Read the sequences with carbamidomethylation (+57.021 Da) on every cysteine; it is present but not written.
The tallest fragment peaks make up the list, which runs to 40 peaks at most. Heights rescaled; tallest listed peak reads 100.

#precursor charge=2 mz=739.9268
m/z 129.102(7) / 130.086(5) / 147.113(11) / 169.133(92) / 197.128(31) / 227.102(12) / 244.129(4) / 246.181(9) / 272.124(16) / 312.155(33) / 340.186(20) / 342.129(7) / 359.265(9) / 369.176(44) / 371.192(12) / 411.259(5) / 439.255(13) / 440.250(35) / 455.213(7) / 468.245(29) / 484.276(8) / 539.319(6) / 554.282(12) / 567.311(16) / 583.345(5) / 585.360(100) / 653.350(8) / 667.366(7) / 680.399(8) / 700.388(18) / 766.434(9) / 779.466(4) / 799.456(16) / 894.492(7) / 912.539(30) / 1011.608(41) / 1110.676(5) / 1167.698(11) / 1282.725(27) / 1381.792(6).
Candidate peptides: {"PVDGVVLVDPELVK": 0.99}
Modifications: none
Chemical formula: C68H115N15O21
Calculated mass: 1477.8392 Da
Cleavages seen: 12 of 13
Taxon: Bos taurus
Cleavage: one end was not made by the enzyme
Marked peaks: 129.10 [y1-H2O], 130.09 [y1-NH3], 147.11 [y1], 169.13 [a2], 197.13 [b2], 227.10 [internal PE], 246.18 [y2], 272.12 [internal VDG], 312.16 [b3], 340.19 [internal PEL], 342.13 [internal DPE], 359.27 [y3], 369.18 [b4], 371.19 [internal VDGV], 439.26 [internal PELV], 440.25 [a5], 455.21 [internal DPEL], 468.25 [b5], 539.32 [a6], 567.31 [b6], 585.36 [y5], 680.40 [b7], 700.39 [y6], 779.47 [b8], 799.46 [y7], 894.49 [b9], 912.54 [y8], 1011.61 [y9], 1110.68 [y10], 1167.70 [y11], 1282.73 [y12], 1381.79 [y13]

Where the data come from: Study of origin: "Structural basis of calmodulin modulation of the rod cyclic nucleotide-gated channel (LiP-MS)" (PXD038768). The sample was obtained from Bos taurus. Sample conditions: material: rod outer segment membranes. Protease used: trypsin. Acquisition: HCD on Orbitrap Exploris 480.